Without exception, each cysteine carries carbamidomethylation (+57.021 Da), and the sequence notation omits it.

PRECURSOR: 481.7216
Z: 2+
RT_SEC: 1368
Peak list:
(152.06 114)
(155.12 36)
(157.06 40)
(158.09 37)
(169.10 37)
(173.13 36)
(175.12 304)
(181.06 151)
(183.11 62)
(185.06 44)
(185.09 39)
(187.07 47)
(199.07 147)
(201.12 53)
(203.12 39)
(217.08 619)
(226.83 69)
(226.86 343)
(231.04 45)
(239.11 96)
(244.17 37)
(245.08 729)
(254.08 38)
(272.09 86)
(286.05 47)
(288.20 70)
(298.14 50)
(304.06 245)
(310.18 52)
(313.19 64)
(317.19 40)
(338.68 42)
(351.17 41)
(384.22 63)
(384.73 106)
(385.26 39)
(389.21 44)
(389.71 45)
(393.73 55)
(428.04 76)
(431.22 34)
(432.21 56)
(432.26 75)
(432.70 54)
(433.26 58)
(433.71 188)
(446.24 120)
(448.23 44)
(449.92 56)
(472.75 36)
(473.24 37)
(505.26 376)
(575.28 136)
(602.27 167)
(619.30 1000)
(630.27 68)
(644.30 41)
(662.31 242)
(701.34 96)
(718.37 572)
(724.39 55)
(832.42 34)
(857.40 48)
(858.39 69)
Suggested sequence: DEVNGCIR
Conf.: 0.99
Modifications: only the fixed ones
Molecular formula: C37H63N13O15S
Error: -0.1 ppm
Share of listed intensity explained: 51%
Bonds covered: 6 of 7
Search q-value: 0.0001
Protein match: Threonine--tRNA ligase (thrS, Q8XE27)
Neutral mass: 961.429 Da
Residues the ladder does not order: D1-E2
What each peak is: [(158.09, "y1-NH3"), (175.12, "y1"), (217.08, "a2"), (245.08, "b2"), (288.20, "y2"), (351.17, "y6-NH3 2+"), (448.23, "y3"), (505.26, "y4"), (602.27, "y5-NH3"), (619.30, "y5"), (701.34, "y6-NH3"), (718.37, "y6")]
Apparently also in the isolation window: EGLSEEAAR, charge 2, m/z 481.23; its peaks: b2 187.07, y3 317.19, y4 446.24, y5 575.28, y6 662.31, y8 832.42

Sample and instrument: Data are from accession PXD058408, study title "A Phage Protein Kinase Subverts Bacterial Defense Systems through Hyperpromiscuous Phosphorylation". Sampled organism(s): Escherichia coli. The sample: material: cells. Protease: trypsin. Peptide fragmentation: HCD.